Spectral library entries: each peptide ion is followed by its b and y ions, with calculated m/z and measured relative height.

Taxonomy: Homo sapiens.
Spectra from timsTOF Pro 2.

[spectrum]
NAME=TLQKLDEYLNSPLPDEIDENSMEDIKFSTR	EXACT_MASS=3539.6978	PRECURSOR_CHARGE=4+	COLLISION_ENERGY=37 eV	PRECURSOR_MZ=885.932
363.199, int 22 = y3+
376.227, int 69 = y6++
471.293, int 21 = b4+
496.258, int 27 = b8++
510.267, int 52 = y4+
552.800, int 9 = b9++
563.782, int 52 = y9++
584.377, int 20 = b5+
609.822, int 45 = b10++
638.362, int 52 = y5+
653.338, int 54 = b11++
699.404, int 45 = b6+
728.840, int 55 = y12++
751.446, int 29 = y6+
758.406, int 54 = b13++
828.446, int 21 = b7+
842.896, int 9 = y14++
864.446, int 23 = b15++
866.473, int 26 = y7+
907.417, int 54 = y15++
964.931, int 64 = y16++
991.509, int 23 = b8+
995.516, int 52 = y8+
1013.457, int 100 = y17++
1069.999, int 21 = y18++
1104.594, int 22 = b9+
1107.544, int 11 = b19++
1118.526, int 32 = y19++
1162.042, int 10 = y20++
1218.636, int 10 = b10+
1219.063, int 9 = y21++
1305.668, int 40 = b11+
1515.805, int 9 = b13+

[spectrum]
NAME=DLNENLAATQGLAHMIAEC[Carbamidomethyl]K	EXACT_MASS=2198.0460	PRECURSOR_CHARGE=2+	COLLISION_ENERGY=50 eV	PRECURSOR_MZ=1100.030
307.143, int 56 = y2+
436.186, int 43 = y3+
472.204, int 14 = b4+
507.223, int 27 = y4+
586.247, int 15 = b5+
620.307, int 36 = y5+
699.331, int 27 = b6+
751.348, int 13 = y6+
770.368, int 13 = b7+
841.405, int 62 = b8+
888.407, int 27 = y7+
942.453, int 100 = b9+
959.444, int 52 = y8+
1072.528, int 36 = y9+
1127.533, int 35 = b11+
1257.608, int 13 = y11+
1358.656, int 30 = y12+
1429.693, int 32 = y13+
1500.730, int 31 = y14+
1692.837, int 27 = b16+

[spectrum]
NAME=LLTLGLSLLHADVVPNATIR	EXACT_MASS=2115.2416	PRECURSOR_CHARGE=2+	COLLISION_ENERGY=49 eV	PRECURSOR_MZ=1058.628
460.288, int 98 = y4+
498.329, int 25 = b5+
611.413, int 18 = b6+
671.383, int 96 = y6+
698.445, int 79 = b7+
770.452, int 74 = y7+
811.529, int 21 = b8+
869.520, int 60 = y8+
984.547, int 74 = y9+
1055.584, int 35 = y10+
1061.672, int 47 = b10+
1192.643, int 100 = y11+
1305.727, int 37 = y12+
1418.811, int 39 = y13+
1445.873, int 21 = b14+
1505.844, int 42 = y14+

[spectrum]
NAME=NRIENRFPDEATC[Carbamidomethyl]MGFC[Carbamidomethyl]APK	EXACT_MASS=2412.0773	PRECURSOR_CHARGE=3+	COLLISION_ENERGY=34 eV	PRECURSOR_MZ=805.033
244.166, int 34 = y2+
315.203, int 66 = y3+
392.215, int 67 = b6++
465.749, int 24 = b7++
475.233, int 11 = y4+
513.278, int 44 = b4+
571.789, int 81 = b9++
622.302, int 100 = y5+
636.310, int 68 = b10++
679.323, int 47 = y6+
783.422, int 92 = b6+
802.368, int 11 = b13++
810.364, int 65 = y7+
896.399, int 51 = b15++
969.933, int 54 = b16++
1049.948, int 74 = b17++
1071.442, int 55 = y9+
1071.974, int 44 = y18++
1085.467, int 90 = b18++
1271.522, int 42 = y11+
1630.670, int 24 = y14+

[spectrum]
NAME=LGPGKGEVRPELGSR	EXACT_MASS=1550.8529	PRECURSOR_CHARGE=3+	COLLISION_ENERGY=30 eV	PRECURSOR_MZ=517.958
432.257, int 10 = y4+
457.264, int 40 = y8++
521.786, int 16 = y9++
550.296, int 100 = y10++
560.809, int 15 = b11++
561.299, int 6 = y5+
614.344, int 43 = y11++
639.346, int 10 = b7+
642.855, int 80 = y12++
658.352, int 15 = y6+
691.381, int 21 = y13++
719.892, int 23 = y14++
814.453, int 3 = y7+
1042.564, int 6 = y9+

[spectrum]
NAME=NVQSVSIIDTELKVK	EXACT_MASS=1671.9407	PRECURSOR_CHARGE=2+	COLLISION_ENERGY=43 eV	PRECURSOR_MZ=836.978
342.177, int 100 = b3+
374.276, int 98 = y3+
429.209, int 39 = b4+
616.403, int 79 = y5+
945.562, int 39 = y8+
1058.646, int 24 = y9+
1145.678, int 48 = y10+
1331.778, int 39 = y12+
1459.837, int 61 = y13+

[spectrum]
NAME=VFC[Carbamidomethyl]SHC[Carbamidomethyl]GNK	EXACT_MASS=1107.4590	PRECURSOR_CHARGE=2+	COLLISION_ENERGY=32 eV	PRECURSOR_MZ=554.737
318.177, int 28 = y3+
478.208, int 80 = y4+
615.267, int 88 = y5+
702.299, int 100 = y6+
862.329, int 67 = y7+

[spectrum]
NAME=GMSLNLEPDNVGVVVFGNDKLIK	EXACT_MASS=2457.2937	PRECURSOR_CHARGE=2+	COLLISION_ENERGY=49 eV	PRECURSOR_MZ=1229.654
373.281, int 65 = y3+
501.376, int 55 = y4+
503.228, int 96 = b5+
616.312, int 22 = b6+
745.355, int 22 = b7+
787.467, int 90 = y7+
1033.604, int 20 = y9+
1132.672, int 20 = y10+
1170.546, int 41 = b11+
1231.741, int 100 = y11+
1288.762, int 49 = y12+

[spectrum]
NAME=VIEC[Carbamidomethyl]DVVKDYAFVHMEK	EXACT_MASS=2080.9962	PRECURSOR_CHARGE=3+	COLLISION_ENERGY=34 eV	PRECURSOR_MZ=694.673
276.155, int 17 = y2+
407.196, int 96 = y3+
431.218, int 27 = y7++
512.750, int 42 = y8++
529.763, int 72 = b9++
544.255, int 81 = y4+
617.260, int 14 = b5+
634.311, int 39 = y10++
643.323, int 40 = y5+
716.328, int 20 = b6+
733.379, int 22 = y12++
790.392, int 15 = y6+
838.411, int 9 = b14++
861.429, int 41 = y7+
870.908, int 27 = y14++
935.429, int 100 = y15++
991.971, int 26 = y16++
1024.492, int 39 = y8+
1058.519, int 41 = b9+
1139.519, int 28 = y9+
1221.582, int 54 = b10+
1267.614, int 29 = y10+
1366.682, int 30 = y11+
1465.751, int 11 = y12+
1580.778, int 15 = y13+

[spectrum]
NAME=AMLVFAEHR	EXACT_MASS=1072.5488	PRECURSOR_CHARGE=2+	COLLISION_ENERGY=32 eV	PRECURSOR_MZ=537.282
203.085, int 50 = b2+
312.178, int 35 = y2+
316.169, int 28 = b3+
415.237, int 16 = b4+
441.220, int 20 = y3+
512.258, int 36 = y4+
659.326, int 100 = y5+
758.394, int 42 = y6+
871.478, int 32 = y7+
1002.519, int 6 = y8+

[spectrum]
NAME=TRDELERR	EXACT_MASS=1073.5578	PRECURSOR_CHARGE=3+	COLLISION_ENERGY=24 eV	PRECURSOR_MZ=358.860
287.177, int 26 = y4++
331.220, int 35 = y2+
351.698, int 10 = y5++
373.183, int 68 = b3+
409.212, int 28 = y6++
502.226, int 100 = b4+
744.352, int 65 = b6+

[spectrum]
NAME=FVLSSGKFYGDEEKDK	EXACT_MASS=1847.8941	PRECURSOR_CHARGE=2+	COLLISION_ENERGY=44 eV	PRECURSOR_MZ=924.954
390.235, int 26 = y3+
447.260, int 69 = b4+
519.277, int 45 = y4+
820.368, int 34 = y7+
1130.500, int 100 = y9+
1315.616, int 15 = y11+
1330.631, int 31 = b12+
1489.681, int 54 = y13+
1602.765, int 15 = y14+